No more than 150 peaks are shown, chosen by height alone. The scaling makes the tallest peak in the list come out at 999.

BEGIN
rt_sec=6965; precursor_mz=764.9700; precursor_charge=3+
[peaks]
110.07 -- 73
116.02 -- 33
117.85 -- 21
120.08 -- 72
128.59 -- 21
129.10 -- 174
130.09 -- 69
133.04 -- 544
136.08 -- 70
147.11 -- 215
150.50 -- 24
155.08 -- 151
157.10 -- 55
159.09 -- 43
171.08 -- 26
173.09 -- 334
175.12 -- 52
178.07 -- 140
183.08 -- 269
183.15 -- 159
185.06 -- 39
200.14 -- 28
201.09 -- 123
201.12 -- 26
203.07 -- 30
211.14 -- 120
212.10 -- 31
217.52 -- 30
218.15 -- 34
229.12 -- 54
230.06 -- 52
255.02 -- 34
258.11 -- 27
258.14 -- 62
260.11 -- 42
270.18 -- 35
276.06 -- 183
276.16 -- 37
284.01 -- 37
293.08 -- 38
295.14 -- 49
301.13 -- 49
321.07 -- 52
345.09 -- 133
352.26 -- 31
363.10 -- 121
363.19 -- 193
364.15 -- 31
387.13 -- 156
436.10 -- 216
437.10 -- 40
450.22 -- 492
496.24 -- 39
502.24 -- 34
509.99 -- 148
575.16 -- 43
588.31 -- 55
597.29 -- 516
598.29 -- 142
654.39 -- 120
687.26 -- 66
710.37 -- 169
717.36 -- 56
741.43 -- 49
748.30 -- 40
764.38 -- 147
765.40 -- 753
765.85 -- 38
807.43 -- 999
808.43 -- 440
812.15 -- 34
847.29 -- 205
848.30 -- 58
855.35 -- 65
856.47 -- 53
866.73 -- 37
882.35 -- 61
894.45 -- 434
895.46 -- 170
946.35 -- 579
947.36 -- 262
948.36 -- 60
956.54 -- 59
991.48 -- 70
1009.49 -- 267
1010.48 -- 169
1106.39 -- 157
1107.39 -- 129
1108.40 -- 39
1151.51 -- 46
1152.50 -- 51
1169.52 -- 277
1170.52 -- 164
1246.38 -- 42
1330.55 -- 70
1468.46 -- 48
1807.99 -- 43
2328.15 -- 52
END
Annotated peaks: immonium H (110.07), immonium F (120.08), y(1)-H2O (129.10), y(1)-NH3 (130.09), immonium C(cam) (133.04), immonium Y (136.08), y(1) (147.11), a(2) (173.09), b(2)-H2O (183.08), internal PL-CO (183.15), internal DS-H2O (185.06), b(2) (201.09), internal DS (203.07), internal PL (211.14), b(3) (258.11), y(2)-H2O (258.14), internal C[Carbamidomethyl]V (260.11), internal C[Carbamidomethyl]D (276.06), y(2) (276.16), internal C[Carbamidomethyl]C[Carbamidomethyl]-CO (293.08), internal YH (301.13), internal C[Carbamidomethyl]C[Carbamidomethyl] (321.07), internal C[Carbamidomethyl]DS-H2O (345.09), internal C[Carbamidomethyl]DS (363.10), y(3) (363.19), b(4)-H2O (387.13), internal C[Carbamidomethyl]C[Carbamidomethyl]D (436.10), internal C[Carbamidomethyl]C[Carbamidomethyl]D iso1 (437.10), y(4) (450.22), y(9)-H2O 2+ (496.24), y(5) (597.29), y(5) iso1 (598.29), b(6)-H2O (687.26), y(6) (710.37), y(7) (807.43), y(7) iso1 (808.43), b(7)-H2O (847.29), b(7)-H2O iso1 (848.30), y(8) (894.45), y(8) iso1 (895.46), b(8)-H2O (946.35), b(8)-H2O iso1 (947.36), y(9)-H2O (991.48), y(9) (1009.49), y(9) iso1 (1010.48), b(9)-H2O (1106.39), b(9)-H2O iso1 (1107.39), b(9)-H2O iso2 (1108.40), y(10)-H2O (1151.51), y(10)-NH3 (1152.50), y(10) (1169.52), y(10) iso1 (1170.52), b(12)-H2O (1468.46)
Assignment: EAGM[Oxidation]YHC[Carbamidomethyl]VC[Carbamidomethyl]C[Carbamidomethyl]DSPLFSSEK - very high, 99%
Mods: oxidation on M4, carbamidomethylation on C7, carbamidomethylation on C9 and carbamidomethylation on C10 | Molecular formula: C94H141N25O34S4 | Theoretical neutral mass: 2291.8956 Da | Precursor mass error: -3.2 ppm | Explained intensity: 76% | Organism: Homo sapiens | Precursor neutral mass: 2291.888 Da | Residues whose order the peaks leave open: E1-A2, M4-C9

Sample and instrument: The specimen is from Homo sapiens. Sample details: strain: HEK293T; material: cells; method: Q Exactive, data-dependent MS/MS. Digestion: trypsin. Fragmentation: HCD.